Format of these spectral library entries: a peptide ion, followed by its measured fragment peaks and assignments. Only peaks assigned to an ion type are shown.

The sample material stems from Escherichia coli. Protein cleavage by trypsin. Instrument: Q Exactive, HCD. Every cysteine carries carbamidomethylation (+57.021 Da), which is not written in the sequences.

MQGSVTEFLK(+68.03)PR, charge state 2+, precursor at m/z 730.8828
101.071 13 imm(Q)
104.053 100 imm(M)
120.081 15 imm(F)
175.120 22 y1
186.087 11 internal QG
201.123 7 internal VT
243.080 26 b2-NH3
255.145 8 y2-NH3
260.106 53 b2
272.172 49 y2
317.126 13 b3
386.150 16 b4-H2O
404.163 7 b4
468.293 30 y3
581.376 21 y4
656.353 9 y11-H2O(2+)
728.445 35 y5
857.490 31 y6
958.537 85 y7
1057.606 28 y8
1144.633 18 y9
1201.657 99 y10
1312.682 9 y11-NH3
Est. probability: 99%

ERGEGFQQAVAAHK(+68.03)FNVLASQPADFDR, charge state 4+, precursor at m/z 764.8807
101.071 11 imm(Q)
110.071 8 imm(H)
120.081 14 imm(F)
175.119 26 y1
185.128 6 internal LA
185.165 9 internal VL-CO
213.160 8 internal VL
216.098 7 internal SQ
360.669 17 y6(2+)
437.214 19 y3
466.715 9 b8(2+)
502.233 12 b9(2+)
552.242 8 y4
646.659 10 b17(3+)
676.302 6 b6
720.331 100 y6
789.398 15 b14(2+)
831.356 5 y7-NH3
848.394 5 y7
862.931 12 b15(2+)
863.429 15 b15(2+) isotope
910.948 6 b16-H2O(2+)
919.952 52 b16(2+)
935.414 17 y8
960.477 6 b17-H2O(2+)
969.483 39 b17(2+)
969.985 51 b17(2+) isotope
1003.457 6 b9
1006.458 18 y9
1026.026 5 b18(2+)
1026.525 9 b18(2+) isotope
1102.516 6 b10
1244.606 5 b12
Est. probability: 99%

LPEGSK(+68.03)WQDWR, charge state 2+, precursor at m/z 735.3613
102.055 19 imm(E)
158.092 16 y1-NH3
175.119 70 y1
183.149 26 a2
211.144 20 b2
284.125 11 internal PEG
361.198 100 y2
604.284 15 y4
678.821 44 y10(2+)
790.364 28 y5
1130.537 45 y8
1259.578 30 y9
Est. probability: 99%

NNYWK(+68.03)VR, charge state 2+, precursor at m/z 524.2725
136.076 35 imm(Y)
158.092 6 y1-NH3
159.091 17 imm(W)
175.119 41 y1
201.098 10 a2
212.067 33 b2-NH3
229.094 41 b2
274.187 32 y2
375.128 10 b3-NH3
383.207 5 internal WK(+68.03)
392.156 15 b3
453.281 8 y3-NH3
470.309 73 y3
546.271 7 internal YWK(+68.03)
639.367 10 y4-NH3
656.389 100 y4
819.454 47 y5
916.463 7 y6-NH3
933.488 3 y6
Est. probability: 99%

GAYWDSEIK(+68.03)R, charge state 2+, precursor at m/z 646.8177
101.071 4 a2
102.055 1 imm(E)
129.066 4 b2
136.076 100 imm(Y)
159.092 34 imm(W)
175.119 16 y1
292.129 9 b3
302.114 3 internal WD
322.156 11 internal YW-CO
350.151 6 internal YW
354.214 5 y2-NH3
371.241 6 y2
465.176 4 internal YWD
467.299 1 y3-NH3
478.210 6 b4
484.325 12 y3
492.744 3 y7-NH3(2+)
613.367 6 y4
700.399 36 y5
797.411 3 y6-H2O
815.426 58 y6
1001.503 32 y7
Est. probability: 99%

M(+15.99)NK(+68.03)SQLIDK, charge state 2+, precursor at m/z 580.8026
101.071 6 imm(Q)
129.103 24 y1-H2O
130.087 23 y1-NH3
147.113 44 y1
198.088 7 b2-CH4SO
216.098 11 internal SQ
242.150 3 internal QL
244.130 11 y2-H2O
245.059 6 b2-NH3
245.114 3 y2-NH3
262.084 9 b2
262.140 100 y2
284.161 4 internal K(+68.03)S
329.184 24 internal SQL
375.223 39 y3
394.209 16 b3-CH4SO
412.219 5 internal K(+68.03)SQ
440.196 3 b3-H2O
441.182 6 b3-NH3
442.265 4 internal SQLI
458.207 23 b3
488.310 18 y4
548.804 4 prec-CH4SO(2+)
549.303 5 prec-CH4SO(2+) isotope
599.341 13 y5-NH3
616.364 14 y5
655.287 4 b5-H2O
673.290 4 b5
685.380 4 y6-H2O
703.399 69 y6
899.516 31 y7
Est. probability: 99%